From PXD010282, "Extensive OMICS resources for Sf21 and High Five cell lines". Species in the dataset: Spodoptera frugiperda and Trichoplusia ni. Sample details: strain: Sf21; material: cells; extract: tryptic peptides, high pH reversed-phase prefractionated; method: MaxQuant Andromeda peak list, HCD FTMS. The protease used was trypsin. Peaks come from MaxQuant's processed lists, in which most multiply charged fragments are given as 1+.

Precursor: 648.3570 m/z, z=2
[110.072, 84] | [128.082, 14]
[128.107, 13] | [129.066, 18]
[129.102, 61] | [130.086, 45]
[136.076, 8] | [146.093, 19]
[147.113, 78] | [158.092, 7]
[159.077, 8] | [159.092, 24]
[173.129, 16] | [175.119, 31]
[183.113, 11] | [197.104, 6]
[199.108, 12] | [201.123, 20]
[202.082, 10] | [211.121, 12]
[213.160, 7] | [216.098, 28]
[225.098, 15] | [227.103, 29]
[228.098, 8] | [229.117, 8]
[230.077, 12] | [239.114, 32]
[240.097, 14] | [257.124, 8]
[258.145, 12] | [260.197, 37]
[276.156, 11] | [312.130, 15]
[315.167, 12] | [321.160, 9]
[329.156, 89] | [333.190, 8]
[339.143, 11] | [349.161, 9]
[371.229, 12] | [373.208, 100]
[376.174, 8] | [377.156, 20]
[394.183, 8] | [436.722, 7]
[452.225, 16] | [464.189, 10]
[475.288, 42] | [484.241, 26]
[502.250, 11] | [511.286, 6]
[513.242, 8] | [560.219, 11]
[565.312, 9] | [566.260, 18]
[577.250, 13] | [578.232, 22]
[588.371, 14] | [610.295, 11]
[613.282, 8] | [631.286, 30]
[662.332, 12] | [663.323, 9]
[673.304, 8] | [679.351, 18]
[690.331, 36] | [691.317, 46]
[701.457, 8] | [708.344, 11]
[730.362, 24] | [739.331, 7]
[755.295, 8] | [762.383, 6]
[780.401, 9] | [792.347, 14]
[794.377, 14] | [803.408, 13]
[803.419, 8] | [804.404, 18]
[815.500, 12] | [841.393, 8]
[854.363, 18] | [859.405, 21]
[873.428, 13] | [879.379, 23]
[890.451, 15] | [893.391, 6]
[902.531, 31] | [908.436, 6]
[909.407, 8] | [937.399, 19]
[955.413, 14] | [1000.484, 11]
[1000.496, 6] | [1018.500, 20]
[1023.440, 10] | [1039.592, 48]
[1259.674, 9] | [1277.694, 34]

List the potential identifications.
QQHSNLISQIK (very strong)

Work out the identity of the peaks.
- y1, 147.113
- y2, 260.197
- y4, 475.288
- y5, 588.371
- y6, 701.457
- y7, 815.500
- y8, 902.531
- y9, 1039.592
- b2, 257.124
- b3, 394.183
- b6, 708.344
- y1-18, 129.102
- y1-17, 130.086
- y3-17, 371.229
- b2-18, 239.114
- b2-17, 240.097
- b3-18, 376.174
- b3-17, 377.156
- b4-17, 464.189
- b5-18, 577.250
- b5-17, 578.232
- b6-18, 690.331
- b6-17, 691.317
- b7-18, 803.419
- b7-17, 804.404
- b8-18, 890.451
- b9-18, 1018.500
- int SNL, 315.167
- int HSN, 339.143
- int HSNL, 452.225
- immonium H, 110.072

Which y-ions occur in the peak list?
y1, y2, y4, y5, y6, y7, y8 and y9.

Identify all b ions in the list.
b2, b3 and b6.

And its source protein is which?
Alpha-(1,6)-fucosyltransferase isoform X1 (LOC118267390, A0A9R0DN98, Spodoptera frugiperda), residues 76 to 86; number of other genes with the same peptide: 2.

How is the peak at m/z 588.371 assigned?
m/z 588.371, ion y5, the last 5 residues (ISQIK), charge 1+.